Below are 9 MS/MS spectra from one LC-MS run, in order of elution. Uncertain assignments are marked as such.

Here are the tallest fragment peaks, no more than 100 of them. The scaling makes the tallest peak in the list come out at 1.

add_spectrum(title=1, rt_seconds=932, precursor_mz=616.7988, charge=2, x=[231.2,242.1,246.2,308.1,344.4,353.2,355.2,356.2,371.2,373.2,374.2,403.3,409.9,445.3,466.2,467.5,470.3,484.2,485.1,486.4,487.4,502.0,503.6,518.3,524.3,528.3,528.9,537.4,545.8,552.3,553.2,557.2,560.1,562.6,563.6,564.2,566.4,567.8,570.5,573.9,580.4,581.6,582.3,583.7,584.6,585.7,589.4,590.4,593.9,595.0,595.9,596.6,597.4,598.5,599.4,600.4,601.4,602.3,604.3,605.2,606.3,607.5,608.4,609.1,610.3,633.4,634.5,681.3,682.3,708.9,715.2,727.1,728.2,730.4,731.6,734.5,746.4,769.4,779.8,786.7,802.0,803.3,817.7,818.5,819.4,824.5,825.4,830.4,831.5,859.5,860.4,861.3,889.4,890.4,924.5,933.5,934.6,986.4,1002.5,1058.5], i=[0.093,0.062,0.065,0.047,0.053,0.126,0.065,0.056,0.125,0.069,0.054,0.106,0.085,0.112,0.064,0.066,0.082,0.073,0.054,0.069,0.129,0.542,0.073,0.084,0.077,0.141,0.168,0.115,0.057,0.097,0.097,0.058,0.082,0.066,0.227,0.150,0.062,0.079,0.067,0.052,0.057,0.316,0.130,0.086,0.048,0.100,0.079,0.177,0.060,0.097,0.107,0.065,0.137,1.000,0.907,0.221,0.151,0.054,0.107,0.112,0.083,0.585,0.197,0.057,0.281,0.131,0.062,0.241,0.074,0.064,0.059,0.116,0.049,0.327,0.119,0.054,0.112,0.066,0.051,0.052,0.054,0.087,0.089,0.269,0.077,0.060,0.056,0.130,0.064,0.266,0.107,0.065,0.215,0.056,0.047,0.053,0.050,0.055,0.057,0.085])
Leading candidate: TEIAHYDIDR (99%)
Monoisotopic mass: 1231.5833 Da
Mass error: -0.2 ppm
Explained intensity: 24%
Neutral mass: 1231.583 Da
Annotation:
403.3 → y3 +IDR
518.3 → y4 +D
681.3 → y5 +Y
818.5 → y6 +H
409.9 → y6++
889.4 → y7 +A
445.3 → y7++
1002.5 → y8 +I
502.0 → y8++
231.2 → b2 +TE
344.4 → b3 +I
552.3 → b5 +AH
715.2 → b6 +Y
830.4 → b7 +D
1058.5 → b9 +ID
607.5 → p-H2O++
682.3 → y5 M+1
819.4 → y6 M+1
831.5 → b7 M+1
890.4 → y7 M+1

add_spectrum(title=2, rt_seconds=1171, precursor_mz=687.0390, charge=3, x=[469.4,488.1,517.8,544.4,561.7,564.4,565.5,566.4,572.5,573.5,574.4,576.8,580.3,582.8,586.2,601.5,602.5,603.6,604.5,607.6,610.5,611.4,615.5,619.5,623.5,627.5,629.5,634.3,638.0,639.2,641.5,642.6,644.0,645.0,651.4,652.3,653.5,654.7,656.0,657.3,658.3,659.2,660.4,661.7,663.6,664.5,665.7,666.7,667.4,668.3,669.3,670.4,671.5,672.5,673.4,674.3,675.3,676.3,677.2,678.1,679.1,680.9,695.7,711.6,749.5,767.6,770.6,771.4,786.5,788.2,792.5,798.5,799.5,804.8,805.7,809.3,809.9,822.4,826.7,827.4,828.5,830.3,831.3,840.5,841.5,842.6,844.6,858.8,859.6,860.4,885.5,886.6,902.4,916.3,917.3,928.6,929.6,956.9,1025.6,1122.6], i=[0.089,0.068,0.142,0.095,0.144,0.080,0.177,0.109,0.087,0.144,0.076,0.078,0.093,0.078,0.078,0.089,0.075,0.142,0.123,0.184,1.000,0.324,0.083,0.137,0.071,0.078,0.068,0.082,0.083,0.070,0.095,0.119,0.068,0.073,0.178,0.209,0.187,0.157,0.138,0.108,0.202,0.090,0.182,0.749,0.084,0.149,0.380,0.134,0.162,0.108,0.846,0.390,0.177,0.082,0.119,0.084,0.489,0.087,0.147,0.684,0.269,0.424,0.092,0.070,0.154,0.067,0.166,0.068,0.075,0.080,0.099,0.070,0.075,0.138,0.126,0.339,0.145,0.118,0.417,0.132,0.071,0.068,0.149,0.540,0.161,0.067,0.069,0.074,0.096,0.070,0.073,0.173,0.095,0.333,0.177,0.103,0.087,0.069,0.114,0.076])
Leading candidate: KKPNATAEPPPPDVWANVK (95%)
Monoisotopic mass: 2058.0898 Da
Mass error: +2.6 ppm
Explained intensity: 17%
Protein: C-type mannose receptor 2 (MRC2, F6SEM5)
Protein's organism: Equus caballus
Neutral mass: 2058.095 Da
Annotation:
831.3 → y7
928.6 → y8 +P
1025.6 → y9 +P
1122.6 → y10 +P
610.5 → y11++ +P
675.3 → y12++ +E
840.5 → b8
469.4 → b9++ +P
517.8 → b10++ +P
841.5 → b8 M+1

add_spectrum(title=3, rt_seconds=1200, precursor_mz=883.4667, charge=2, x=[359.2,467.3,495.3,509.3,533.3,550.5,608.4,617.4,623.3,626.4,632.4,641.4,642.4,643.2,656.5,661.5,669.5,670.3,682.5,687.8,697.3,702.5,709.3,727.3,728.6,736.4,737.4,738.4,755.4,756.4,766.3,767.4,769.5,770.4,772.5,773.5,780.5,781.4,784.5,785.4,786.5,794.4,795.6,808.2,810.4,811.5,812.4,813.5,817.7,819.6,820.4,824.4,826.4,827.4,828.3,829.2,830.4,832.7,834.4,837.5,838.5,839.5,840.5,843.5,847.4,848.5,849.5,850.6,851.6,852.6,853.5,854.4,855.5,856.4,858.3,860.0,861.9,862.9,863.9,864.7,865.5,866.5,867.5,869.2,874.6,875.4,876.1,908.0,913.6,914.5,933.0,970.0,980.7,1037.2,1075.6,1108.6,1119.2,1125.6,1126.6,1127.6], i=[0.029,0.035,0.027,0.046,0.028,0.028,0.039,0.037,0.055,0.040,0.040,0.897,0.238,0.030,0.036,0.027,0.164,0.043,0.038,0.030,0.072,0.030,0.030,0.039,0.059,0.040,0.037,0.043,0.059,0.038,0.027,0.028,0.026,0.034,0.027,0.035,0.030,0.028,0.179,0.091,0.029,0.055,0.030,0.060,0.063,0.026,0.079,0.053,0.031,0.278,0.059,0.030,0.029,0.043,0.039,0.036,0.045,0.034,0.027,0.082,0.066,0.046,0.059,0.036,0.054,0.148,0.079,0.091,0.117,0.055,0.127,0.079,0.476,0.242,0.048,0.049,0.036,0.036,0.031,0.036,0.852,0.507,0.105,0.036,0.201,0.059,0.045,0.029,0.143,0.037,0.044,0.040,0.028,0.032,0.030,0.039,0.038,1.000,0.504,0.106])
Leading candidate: RYLPSPAKPDPSFYK (99%)
Monoisotopic mass: 1764.9199 Da
Mass error: -0.6 ppm
Explained intensity: 35%
Protein: Anion exchange protein (SLC4A1, Q2Z1P9)
Protein's organism: Equus caballus
Neutral mass: 1764.919 Da
Annotation:
641.4 → y5
853.5 → y7 +PD
617.4 → b5
913.6 → b8 +PAK
1125.6 → b10 +PD
623.3 → y5-H2O
697.3 → b6-NH3
767.4 → b7-H2O
874.6 → p-H2O++
642.4 → y5 M+1
854.4 → y7 M+1
914.5 → b8 M+1
1126.6 → b10 M+1

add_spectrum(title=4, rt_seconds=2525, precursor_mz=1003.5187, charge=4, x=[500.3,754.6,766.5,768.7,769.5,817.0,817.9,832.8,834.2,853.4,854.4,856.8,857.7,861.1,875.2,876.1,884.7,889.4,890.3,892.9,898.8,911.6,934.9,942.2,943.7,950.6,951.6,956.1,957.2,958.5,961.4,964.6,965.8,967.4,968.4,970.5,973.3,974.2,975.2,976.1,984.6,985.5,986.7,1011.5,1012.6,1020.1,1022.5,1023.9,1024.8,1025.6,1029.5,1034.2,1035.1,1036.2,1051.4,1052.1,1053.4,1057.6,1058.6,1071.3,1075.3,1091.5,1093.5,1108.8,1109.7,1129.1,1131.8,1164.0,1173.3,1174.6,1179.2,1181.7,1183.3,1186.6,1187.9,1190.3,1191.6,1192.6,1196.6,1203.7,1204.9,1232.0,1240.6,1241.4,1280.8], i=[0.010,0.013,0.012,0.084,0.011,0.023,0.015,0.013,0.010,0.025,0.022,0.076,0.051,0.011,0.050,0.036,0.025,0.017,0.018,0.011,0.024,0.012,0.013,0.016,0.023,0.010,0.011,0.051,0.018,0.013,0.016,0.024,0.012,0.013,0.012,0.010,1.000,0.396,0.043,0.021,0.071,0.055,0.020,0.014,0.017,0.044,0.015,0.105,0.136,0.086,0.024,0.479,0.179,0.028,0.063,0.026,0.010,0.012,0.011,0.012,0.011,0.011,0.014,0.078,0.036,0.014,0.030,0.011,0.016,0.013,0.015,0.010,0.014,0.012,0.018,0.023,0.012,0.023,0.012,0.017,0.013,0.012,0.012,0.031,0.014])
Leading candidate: FVPREEGPYEVEVTYDGVPVPGSPFPLEAVPPTKPSK (90%)
Monoisotopic mass: 4010.0353 Da
Mass error: +2.6 ppm
Explained intensity: 48%
Protein: Filamin A (FLNA, F7BH02)
Protein's organism: Equus caballus
Neutral mass: 4010.046 Da
Annotation:
853.4 → y8
875.2 → y17++
973.3 → y19++ +PV
1051.4 → y21++ +GV
1108.8 → y22++ +D
1190.3 → y23++ +Y
817.0 → b14++
956.1 → b16++ +YD
984.6 → b17++ +G
1034.2 → b18++ +V
1024.8 → b18-H2O++

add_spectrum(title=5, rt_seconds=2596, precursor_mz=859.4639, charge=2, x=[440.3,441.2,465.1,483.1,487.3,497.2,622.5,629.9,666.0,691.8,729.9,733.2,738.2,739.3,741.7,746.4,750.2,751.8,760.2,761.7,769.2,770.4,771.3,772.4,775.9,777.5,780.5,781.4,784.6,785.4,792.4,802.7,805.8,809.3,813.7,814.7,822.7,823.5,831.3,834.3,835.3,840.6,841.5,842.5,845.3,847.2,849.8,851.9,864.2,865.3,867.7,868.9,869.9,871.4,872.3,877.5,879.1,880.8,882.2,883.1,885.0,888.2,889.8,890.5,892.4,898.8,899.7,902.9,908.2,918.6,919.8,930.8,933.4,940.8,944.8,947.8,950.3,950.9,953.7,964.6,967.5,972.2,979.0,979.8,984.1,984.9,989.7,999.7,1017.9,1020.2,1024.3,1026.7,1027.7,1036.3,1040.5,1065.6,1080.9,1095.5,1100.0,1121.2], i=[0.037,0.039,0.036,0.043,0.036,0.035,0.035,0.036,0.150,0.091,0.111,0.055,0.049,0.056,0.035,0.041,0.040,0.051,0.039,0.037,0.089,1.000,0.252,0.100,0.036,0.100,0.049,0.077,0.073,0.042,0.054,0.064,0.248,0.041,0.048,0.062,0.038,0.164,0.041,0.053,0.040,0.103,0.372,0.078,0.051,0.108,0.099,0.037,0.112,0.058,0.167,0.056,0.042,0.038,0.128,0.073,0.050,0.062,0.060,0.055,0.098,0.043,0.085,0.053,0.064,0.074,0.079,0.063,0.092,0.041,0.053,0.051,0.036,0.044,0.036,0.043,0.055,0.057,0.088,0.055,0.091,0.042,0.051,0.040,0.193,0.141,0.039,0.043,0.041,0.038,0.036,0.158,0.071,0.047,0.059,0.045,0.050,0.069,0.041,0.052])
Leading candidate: TVAKLEKTIDDLEDK (45%)
Neutral mass: 1716.913 Da
Annotation:
847.2 → y7
770.4 → b7
871.4 → b8 +T
967.5 → b9-NH3
771.3 → b7 M+1

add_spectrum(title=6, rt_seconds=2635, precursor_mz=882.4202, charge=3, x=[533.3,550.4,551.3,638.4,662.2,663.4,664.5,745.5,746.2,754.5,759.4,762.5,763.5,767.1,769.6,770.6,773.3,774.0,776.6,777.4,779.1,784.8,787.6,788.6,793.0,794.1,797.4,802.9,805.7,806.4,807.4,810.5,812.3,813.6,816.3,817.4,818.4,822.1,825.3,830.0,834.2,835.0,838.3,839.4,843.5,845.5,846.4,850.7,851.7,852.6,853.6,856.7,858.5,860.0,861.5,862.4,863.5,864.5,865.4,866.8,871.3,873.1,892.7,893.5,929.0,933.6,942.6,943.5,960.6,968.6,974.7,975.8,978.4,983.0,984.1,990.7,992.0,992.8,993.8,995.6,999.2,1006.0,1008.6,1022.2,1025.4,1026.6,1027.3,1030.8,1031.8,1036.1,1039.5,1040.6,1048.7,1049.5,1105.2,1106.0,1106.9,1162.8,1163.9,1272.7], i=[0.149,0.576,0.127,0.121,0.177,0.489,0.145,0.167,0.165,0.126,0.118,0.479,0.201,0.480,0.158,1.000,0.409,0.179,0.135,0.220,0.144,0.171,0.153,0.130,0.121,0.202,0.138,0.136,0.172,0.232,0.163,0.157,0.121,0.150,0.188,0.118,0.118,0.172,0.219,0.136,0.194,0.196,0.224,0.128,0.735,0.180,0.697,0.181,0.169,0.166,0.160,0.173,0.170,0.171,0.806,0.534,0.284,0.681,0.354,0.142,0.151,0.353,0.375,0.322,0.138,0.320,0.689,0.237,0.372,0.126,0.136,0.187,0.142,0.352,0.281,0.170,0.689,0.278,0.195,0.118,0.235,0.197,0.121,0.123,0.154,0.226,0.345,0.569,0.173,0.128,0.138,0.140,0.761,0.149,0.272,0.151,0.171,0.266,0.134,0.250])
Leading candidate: VYSHDGTDSPPDADEVVVVLNNFR (99%)
Monoisotopic mass: 2644.2405 Da
Mass error: -0.7 ppm
Explained intensity: 29%
Protein: UDP-glucose ceramide glucosyltransferase-like 1 (UGGT1, A0A3Q2GVI2)
Protein's organism: Equus caballus
Neutral mass: 2644.239 Da
Annotation:
550.4 → y4
663.4 → y5 +L
762.5 → y6 +V
861.5 → y7 +V
960.6 → y8 +V
992.0 → b19++
1048.7 → b20++ +L
1162.8 → b22++ +NN
533.3 → y4-NH3
745.5 → y13++ or y6-NH3
794.1 → b15++ or y14++
843.5 → b16++ or y7-H2O
942.6 → b18++ or y8-H2O
551.3 → y4 M+1
664.5 → y5 M+1
763.5 → y6 M+1
862.4 → y7 M+1

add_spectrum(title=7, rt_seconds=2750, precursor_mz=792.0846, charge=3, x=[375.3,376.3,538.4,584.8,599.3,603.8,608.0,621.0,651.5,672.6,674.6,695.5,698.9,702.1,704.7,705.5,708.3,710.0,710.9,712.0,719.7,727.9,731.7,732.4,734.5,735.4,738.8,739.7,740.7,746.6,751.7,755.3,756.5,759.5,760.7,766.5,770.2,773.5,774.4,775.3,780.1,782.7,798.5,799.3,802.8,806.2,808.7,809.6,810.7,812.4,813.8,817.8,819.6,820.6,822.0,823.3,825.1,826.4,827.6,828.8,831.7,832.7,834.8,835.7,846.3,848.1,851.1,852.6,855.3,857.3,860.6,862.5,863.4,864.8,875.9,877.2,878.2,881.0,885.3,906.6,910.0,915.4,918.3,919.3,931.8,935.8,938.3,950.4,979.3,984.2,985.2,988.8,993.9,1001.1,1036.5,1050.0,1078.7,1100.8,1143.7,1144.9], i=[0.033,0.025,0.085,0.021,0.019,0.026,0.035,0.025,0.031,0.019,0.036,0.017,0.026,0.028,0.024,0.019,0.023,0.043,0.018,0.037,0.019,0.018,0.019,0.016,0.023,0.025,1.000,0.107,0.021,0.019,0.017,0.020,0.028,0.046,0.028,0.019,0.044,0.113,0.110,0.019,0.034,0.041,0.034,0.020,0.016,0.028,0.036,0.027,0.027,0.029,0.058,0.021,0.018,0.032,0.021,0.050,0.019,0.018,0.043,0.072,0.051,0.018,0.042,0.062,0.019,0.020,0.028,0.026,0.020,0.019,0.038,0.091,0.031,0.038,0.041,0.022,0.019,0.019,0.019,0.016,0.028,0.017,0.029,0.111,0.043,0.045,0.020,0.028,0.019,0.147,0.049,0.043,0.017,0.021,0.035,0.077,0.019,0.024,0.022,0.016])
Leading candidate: GVLELSC(+57.02)PQALEGQQLLYVTR (90%)
Monoisotopic mass: 2373.2362 Da
Mass error: -1.8 ppm
Explained intensity: 13%
Protein: Integrin subunit alpha 5 (ITGA5, A0A5F5PIJ7)
Protein's organism: Equus caballus
Neutral mass: 2373.232 Da
Annotation:
375.3 → y3 +VTR
538.4 → y4 +Y
759.5 → b7
984.2 → b9 +PQ
862.5 → b16++
919.3 → b17++ +L
985.2 → b9 M+1

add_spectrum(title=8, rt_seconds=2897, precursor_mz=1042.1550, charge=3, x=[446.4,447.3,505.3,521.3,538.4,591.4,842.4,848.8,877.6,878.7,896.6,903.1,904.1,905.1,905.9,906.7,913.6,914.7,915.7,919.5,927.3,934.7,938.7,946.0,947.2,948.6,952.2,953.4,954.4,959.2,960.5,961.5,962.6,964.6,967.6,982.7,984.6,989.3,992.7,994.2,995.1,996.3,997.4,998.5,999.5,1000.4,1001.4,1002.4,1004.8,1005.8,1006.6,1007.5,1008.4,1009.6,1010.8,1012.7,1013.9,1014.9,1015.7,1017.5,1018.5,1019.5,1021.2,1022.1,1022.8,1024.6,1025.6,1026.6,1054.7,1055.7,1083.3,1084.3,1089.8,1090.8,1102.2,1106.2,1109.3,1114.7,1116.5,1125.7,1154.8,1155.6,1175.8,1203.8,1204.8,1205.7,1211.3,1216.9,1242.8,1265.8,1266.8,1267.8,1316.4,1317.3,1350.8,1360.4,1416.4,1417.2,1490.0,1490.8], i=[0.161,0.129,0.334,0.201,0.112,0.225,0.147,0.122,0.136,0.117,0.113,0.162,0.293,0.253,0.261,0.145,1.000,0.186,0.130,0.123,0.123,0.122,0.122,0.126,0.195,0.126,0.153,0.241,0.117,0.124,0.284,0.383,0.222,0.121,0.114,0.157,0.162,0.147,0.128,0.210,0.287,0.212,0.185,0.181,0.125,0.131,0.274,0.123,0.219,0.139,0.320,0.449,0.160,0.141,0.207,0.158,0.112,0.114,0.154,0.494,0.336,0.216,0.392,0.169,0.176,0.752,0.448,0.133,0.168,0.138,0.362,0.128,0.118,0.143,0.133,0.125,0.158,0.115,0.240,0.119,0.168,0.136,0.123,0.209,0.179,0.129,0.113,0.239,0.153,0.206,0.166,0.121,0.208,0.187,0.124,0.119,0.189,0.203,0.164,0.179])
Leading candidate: M(+15.99)AKEETAEALAAGADIGEFSVGGM(+15.99)DFSLFK (99%)
Monoisotopic mass: 3123.4417 Da
Mass error: +0.5 ppm
Explained intensity: 17%
Protein: UDP-glucose ceramide glucosyltransferase-like 1 (UGGT1, A0A3Q2GVI2)
Protein's organism: Equus caballus
Neutral mass: 3123.443 Da
Annotation:
960.5 → y8
1017.5 → y9 +G
1116.5 → y10 +V
947.2 → y18++
982.7 → y19++ +A
961.5 → b19++
1054.7 → b21++ +SV
1083.3 → b22++ +G
1242.8 → b25++ +GM(+15.99)D
1416.4 → b28++ +FSL
1490.0 → b29++ +F
1316.4 → b26++ or y26-H2O++
1350.8 → y12 or b27-H2O++
1018.5 → y9 M+1

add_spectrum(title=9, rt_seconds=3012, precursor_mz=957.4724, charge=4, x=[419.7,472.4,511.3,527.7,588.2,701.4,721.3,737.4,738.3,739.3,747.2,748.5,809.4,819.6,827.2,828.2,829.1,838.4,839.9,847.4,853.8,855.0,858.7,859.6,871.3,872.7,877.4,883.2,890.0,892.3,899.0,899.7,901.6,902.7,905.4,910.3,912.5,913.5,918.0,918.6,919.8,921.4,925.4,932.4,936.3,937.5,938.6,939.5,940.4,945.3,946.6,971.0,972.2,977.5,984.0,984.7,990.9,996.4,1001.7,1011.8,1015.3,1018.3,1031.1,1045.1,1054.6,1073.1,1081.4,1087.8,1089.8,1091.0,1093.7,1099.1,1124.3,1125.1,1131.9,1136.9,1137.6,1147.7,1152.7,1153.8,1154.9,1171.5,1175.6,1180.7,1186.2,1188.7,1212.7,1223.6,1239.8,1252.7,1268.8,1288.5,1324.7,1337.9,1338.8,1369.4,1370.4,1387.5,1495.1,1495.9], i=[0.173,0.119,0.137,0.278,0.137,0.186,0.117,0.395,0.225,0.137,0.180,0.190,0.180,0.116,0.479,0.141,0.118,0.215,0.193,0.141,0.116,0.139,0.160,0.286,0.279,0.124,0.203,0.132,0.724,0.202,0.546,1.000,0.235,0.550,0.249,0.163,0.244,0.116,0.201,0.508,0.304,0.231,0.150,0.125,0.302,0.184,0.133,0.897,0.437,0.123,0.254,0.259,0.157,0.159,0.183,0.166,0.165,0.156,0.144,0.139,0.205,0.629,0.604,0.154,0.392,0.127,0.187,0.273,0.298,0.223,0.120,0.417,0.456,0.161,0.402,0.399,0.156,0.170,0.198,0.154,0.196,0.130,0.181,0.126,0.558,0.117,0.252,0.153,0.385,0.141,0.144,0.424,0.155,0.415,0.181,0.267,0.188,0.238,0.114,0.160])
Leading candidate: TGLFNDETVFAKDEVTC(+57.02)VGHIIGAVVTDTPEHAQR (99%)
Monoisotopic mass: 3825.8632 Da
Mass error: -0.7 ppm
Explained intensity: 18%
Protein: Xanthine dehydrogenase/oxidase (LOC100054601, A0A3Q2H3V8)
Protein's organism: Equus caballus
Neutral mass: 3825.860 Da
Annotation:
511.3 → y4
737.4 → y6 +PE
838.4 → y7 +T
1054.6 → y9 +TD
1099.1 → y30+++
1136.9 → y31+++ +N
977.5 → b9
1124.3 → b10 +F
1288.5 → b24++
1337.9 → b25++ +V
1387.5 → b26++ +V
1186.2 → y32+++ or y22-H2O++
738.3 → y6 M+1
1125.1 → b10 M+1

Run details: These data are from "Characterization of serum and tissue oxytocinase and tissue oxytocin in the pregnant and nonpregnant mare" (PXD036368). The sample is from Equus caballus. Protease for the digest: trypsin. Instrument: Orbitrap Fusion. Fragments were measured at unit resolution, so match them within 0.5 m/z.